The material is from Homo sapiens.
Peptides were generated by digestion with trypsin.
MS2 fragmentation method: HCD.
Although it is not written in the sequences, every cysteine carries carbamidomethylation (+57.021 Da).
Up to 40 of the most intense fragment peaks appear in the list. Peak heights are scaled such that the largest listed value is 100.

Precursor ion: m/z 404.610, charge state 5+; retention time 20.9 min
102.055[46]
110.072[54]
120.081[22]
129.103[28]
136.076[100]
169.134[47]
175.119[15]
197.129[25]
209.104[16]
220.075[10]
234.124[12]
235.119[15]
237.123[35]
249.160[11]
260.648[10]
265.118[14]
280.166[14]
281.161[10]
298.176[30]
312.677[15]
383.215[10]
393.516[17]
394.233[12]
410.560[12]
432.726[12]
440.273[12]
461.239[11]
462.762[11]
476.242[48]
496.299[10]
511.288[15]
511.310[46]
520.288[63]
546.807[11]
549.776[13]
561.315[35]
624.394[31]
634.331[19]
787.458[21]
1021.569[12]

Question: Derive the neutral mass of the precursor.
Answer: Computed: 2018.014 Da. Method: (m/z − 1.00728) × 5.

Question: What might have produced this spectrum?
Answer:
1) PVTYEEAHAPHYIAHRK (prob. 99%)

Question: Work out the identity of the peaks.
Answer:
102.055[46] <imm(E)>
110.072[54] <imm(H)>
120.081[22] <none>
129.103[28] <y1-18>
136.076[100] <imm(Y)>
169.134[47] <a2>
175.119[15] <none>
197.129[25] <b2>
209.104[16] <AH internal>
220.075[10] <none>
234.124[12] <none>
235.119[15] <PH internal>
237.123[35] <TY-28 internal>
249.160[11] <none>
260.648[10] <none>
265.118[14] <TY internal>
280.166[14] <b3-18>
281.161[10] <none>
298.176[30] <b3>
312.677[15] <none>
383.215[10] <none>
393.516[17] <none>
394.233[12] <y6^2>
410.560[12] <y10^3>
432.726[12] <none>
440.273[12] <y3>
461.239[11] <b4>
462.762[11] <y7^2>
476.242[48] <none>
496.299[10] <none>
511.288[15] <y8^2>
511.310[46] <y4>
520.288[63] <none>
546.807[11] <y9^2>
549.776[13] <none>
561.315[35] <none>
624.394[31] <y5>
634.331[19] <none>
787.458[21] <y6>
1021.569[12] <y8>

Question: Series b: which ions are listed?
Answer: b2, b3 and b4.

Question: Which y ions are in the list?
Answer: y3, y4, y5, y6, y7, y8, y9 and y10.

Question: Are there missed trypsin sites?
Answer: The missed-cleavage count is 1, with no cut after R16.

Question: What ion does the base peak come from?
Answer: The signal at m/z 136.076 is annotated imm(Y): the immonium ion of tyrosine.